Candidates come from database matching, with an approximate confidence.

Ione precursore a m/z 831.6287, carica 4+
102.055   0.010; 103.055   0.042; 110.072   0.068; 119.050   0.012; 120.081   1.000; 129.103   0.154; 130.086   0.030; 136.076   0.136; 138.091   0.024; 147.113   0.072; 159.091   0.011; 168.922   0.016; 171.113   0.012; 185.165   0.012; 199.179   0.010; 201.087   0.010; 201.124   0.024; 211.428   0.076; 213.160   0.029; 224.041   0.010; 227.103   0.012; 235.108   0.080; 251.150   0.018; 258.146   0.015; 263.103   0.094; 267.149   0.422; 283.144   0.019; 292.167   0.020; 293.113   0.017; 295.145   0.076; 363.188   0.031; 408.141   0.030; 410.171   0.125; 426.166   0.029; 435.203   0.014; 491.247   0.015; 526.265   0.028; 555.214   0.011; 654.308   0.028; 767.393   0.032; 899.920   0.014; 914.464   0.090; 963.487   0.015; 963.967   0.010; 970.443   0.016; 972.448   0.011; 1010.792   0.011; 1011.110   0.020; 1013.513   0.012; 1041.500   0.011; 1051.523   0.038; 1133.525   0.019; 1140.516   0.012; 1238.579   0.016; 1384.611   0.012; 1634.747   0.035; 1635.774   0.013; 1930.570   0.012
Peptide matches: {"FFDFYEDFMGVKYPEEDLHFLYQSEK": "90%"}
Error: +0.4 ppm
Share of listed intensity explained: 82%
Species: Bacillus subtilis
Neutral mass: 3322.486 Da
Fragment ions: 102.055: imm E, 110.072: imm H, 120.081: imm F, 129.103: y1-H2O, 130.086: y1-NH3, 136.076: imm Y, 147.113: y1, 227.103: internal PE, 235.108: internal FD-CO, 251.150: internal LH, 258.146: y2-H2O, 263.103: internal FD, 267.149: a2, 292.167: internal KY, 293.113: internal YE, 295.145: b2, 363.188: y3, 408.141: internal YED, 410.171: b3, 426.166: internal DFY, 491.247: y4, 526.265: y8++, 654.308: y5, 767.393: y6, 914.464: y7, 1051.523: y8

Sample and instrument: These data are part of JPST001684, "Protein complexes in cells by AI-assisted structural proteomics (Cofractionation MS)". Organism: Bacillus subtilis subsp. subtilis str. 168. Conditions of this sample: strain: 168. Digest: trypsin. Source instrument: Q Exactive.